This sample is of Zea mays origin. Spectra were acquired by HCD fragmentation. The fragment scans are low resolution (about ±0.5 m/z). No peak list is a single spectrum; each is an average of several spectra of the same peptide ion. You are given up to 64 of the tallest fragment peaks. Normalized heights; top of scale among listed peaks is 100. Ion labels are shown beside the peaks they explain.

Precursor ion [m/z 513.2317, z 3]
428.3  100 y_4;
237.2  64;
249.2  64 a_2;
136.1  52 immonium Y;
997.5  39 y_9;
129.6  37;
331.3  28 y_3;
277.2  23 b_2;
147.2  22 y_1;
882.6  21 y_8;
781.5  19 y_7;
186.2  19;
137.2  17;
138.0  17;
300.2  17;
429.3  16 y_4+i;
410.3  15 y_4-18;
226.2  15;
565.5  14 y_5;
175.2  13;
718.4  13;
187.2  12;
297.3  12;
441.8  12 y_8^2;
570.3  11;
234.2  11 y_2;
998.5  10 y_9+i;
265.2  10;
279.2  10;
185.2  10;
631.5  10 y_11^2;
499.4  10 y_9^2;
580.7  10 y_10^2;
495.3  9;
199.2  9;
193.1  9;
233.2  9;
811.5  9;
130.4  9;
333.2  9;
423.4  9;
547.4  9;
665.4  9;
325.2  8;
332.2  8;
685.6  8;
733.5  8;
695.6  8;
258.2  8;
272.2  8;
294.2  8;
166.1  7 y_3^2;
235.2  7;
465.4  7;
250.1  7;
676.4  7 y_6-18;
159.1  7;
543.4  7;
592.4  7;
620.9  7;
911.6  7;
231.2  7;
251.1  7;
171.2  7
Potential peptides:
1. FETYDTSEHPPSK	99%
Mods: none | Theoretical neutral mass: 1536.6733 Da | Intensity explained: 49% | Bond coverage: 10 of 12 | Residues whose order the peaks leave open: F1-E2, S7-E8